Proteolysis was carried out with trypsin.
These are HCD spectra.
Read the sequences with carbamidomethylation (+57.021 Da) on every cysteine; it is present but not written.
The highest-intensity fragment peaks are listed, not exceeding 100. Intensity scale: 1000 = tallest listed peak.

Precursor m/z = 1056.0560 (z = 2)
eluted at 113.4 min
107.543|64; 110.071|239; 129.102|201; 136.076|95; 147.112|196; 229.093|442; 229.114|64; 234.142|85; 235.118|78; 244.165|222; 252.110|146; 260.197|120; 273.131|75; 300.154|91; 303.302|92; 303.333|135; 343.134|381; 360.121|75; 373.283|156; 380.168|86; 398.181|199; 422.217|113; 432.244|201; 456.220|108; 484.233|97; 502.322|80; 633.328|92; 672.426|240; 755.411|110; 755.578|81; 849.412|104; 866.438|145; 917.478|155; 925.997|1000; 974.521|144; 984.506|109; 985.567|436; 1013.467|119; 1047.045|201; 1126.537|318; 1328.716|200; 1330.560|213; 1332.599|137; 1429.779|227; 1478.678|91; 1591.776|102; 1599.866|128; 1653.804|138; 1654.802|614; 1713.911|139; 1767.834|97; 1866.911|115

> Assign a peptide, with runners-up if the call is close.
YPHNGLTTELPTDLGELLK (high, 99%)

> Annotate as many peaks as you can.
925.997 (y17++), 985.567 (y9), 1126.537 (b10), 672.426 (y6), 110.071 (immonium H), 1429.779 (y13), 129.102 (y1-H2O), 1047.045 (parent-H2O++), 1328.716 (y12), 398.181 (b3), 147.112 (y1), 373.283 (y3), 917.478 (y17-NH3++), 252.110 (HN internal), 974.521 (y18++), 1713.911 (y16), 1599.866 (y15), 260.197 (y2), 1013.467 (b9), 1591.776 (b15-H2O), 136.076 (immonium Y), 300.154 (LGE internal), 380.168 (b3-H2O), 502.322 (y4), 235.118 (PH internal)

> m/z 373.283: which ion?
m/z 373.283, ion y3, the last 3 residues (LLK), charge 1+.